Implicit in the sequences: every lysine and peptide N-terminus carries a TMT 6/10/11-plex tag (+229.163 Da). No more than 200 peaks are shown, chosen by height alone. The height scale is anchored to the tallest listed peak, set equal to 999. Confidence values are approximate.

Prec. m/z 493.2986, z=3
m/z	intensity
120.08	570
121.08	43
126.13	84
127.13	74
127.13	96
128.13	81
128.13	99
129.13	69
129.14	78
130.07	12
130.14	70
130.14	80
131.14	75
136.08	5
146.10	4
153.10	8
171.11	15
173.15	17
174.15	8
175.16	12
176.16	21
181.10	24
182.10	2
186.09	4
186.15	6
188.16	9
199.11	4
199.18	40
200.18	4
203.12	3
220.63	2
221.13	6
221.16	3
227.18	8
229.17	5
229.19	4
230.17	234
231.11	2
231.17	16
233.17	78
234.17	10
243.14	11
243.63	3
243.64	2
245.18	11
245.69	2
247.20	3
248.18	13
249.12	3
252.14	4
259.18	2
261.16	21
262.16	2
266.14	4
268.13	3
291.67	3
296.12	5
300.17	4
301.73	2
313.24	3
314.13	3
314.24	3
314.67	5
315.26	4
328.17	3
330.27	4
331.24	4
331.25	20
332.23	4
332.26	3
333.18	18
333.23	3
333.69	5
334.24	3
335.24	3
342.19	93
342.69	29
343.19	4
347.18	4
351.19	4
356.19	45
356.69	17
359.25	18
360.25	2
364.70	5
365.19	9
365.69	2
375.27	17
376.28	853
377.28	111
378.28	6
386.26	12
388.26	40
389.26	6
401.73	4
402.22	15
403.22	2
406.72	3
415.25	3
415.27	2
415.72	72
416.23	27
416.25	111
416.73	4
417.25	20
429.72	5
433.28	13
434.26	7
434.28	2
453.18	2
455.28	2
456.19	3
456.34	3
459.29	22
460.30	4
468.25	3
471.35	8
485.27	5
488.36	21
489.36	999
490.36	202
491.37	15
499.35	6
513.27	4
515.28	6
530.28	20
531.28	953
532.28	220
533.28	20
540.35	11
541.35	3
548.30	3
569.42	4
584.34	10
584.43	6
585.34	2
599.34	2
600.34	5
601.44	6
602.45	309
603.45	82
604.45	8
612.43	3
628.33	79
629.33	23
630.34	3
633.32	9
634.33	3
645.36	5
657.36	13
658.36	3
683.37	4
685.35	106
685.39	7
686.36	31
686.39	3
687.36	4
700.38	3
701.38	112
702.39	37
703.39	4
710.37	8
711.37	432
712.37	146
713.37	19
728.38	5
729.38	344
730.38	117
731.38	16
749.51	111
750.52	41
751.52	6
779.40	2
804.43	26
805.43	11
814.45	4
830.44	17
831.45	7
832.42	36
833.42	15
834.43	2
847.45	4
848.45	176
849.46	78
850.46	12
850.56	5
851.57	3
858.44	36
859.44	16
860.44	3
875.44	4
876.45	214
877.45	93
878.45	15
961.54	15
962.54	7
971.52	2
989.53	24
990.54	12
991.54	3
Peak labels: 120.08 is imm F; 121.08 is imm F M+1; 126.13 is reporter ion; 127.13 is reporter ion; 127.13 is reporter ion; 128.13 is reporter ion; 128.13 is reporter ion; 129.13 is reporter ion; 129.14 is reporter ion; 130.14 is reporter ion; 130.14 is reporter ion; 131.14 is reporter ion; 171.11 is PT-CO internal; 181.10 is PT-H2O internal; 182.10 is PT-H2O internal M+1; 199.11 is PT internal; 199.18 is LL-CO internal; 200.18 is LL-CO internal M+1; 221.13 is TF-CO internal; 227.18 is LL internal; 230.17 is cleaved tag; 231.11 is TF-H2O internal; 231.17 is cleaved tag M+1; 233.17 is FL-CO internal; 234.17 is FL-CO internal M+1; 245.18 is y2^2+; 245.69 is y2^2+ M+1; 249.12 is TF internal; 261.16 is FL internal; 262.16 is FL internal M+1; 296.12 is DPT-H2O internal; 301.73 is y3^2+; 314.13 is DPT internal; 359.25 is y1-NH3; 360.25 is y1-NH3 M+1; 376.28 is y1; 377.28 is y1 M+1; 378.28 is y1 M+2; 388.26 is a1; 389.26 is a1 M+1; 416.25 is b1; 417.25 is b1 M+1; 471.35 is y2-H2O; 489.36 is y2; 490.36 is y2 M+1; 491.37 is y2 M+2; 513.27 is b2-H2O; 531.28 is b2; 532.28 is b2 M+1; 533.28 is b2 M+2; 584.43 is y3-H2O; 600.34 is a3; 602.45 is y3; 603.45 is y3 M+1; 604.45 is y3 M+2; 628.33 is b3; 629.33 is b3 M+1; 630.34 is b3 M+2; 701.38 is a4; 702.39 is a4 M+1; 703.39 is a4 M+2; 711.37 is b4-H2O; 712.37 is b4-H2O M+1; 713.37 is b4-H2O M+2; 729.38 is b4; 730.38 is b4 M+1; 731.38 is b4 M+2; 749.51 is y4; 750.52 is y4 M+1; 751.52 is y4 M+2; 848.45 is a5; 849.46 is a5 M+1; 850.46 is a5 M+2; 850.56 is y5; 851.57 is y5 M+1; 858.44 is b5-H2O; 859.44 is b5-H2O M+1; 860.44 is b5-H2O M+2; 876.45 is b5; 877.45 is b5 M+1; 878.45 is b5 M+2; 961.54 is a6; 962.54 is a6 M+1; 971.52 is b6-H2O; 989.53 is b6; 990.54 is b6 M+1; 991.54 is b6 M+2
Peptide candidates:
1) WDPTFLLK - 0.99
Modifications: only the fixed ones | Theoretical neutral mass: 1476.8746 Da | Precursor mass error: -0.4 ppm | Share of listed intensity explained: 88% | Backbone bonds with an ion: 7 of 7 | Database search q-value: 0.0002

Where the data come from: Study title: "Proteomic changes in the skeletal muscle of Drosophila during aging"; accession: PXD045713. Sample origin: Drosophila melanogaster. The sample: run type: fraction series; strain: w1118; material: thorax (skeletal muscle), male; mixed conditions: age 1 week and 8 weeks; fraction: 14. The proteins had been digested by trypsin. Acquisition: HCD on Orbitrap Fusion.